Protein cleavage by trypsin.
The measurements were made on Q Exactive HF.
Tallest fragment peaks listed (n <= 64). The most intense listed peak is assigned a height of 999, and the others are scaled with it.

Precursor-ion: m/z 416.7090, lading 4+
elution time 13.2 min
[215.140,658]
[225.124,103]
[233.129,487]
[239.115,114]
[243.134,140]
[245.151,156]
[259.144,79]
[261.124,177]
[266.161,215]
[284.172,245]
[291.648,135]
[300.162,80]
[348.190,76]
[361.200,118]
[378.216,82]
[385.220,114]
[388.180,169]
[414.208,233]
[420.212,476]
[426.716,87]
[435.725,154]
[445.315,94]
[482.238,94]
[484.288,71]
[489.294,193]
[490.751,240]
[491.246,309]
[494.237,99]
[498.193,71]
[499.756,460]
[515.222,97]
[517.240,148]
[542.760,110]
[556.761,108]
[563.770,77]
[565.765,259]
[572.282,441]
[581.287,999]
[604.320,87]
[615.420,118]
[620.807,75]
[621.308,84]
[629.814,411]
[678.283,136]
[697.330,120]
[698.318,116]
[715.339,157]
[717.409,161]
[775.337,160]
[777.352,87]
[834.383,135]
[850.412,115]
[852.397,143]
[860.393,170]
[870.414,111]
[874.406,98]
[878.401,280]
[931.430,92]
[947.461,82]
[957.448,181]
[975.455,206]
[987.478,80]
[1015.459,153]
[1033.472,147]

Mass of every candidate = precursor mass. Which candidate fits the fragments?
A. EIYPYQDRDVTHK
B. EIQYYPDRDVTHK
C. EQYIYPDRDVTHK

Answer: A (EIYPYQDRDVTHK). b and y ions with a match: 11 for A, 8 for B and 7 for C.

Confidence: very strong, 99%
Peak assignments:
284.172,y2
385.220,y3
484.288,y4
300.162,y5++
378.216,y6++
435.725,y7++
499.756,y8++
581.287,y9++
629.814,y10++
420.212,y10+++
243.134,b2
266.161,y2-H2O
291.648,y5-NH3++
426.716,y7-H2O++
490.751,y8-H2O++
491.246,y8-NH3++
572.282,y9-H2O++
620.807,y10-H2O++
225.124,b2-H2O
777.352,b6-NH3
215.140,a2
233.129,YP-CO internal
239.115,TH internal
261.124,YP internal
515.222,QDRD internal
775.337,PYQDRD internal
621.308,y10-H2O++ isotope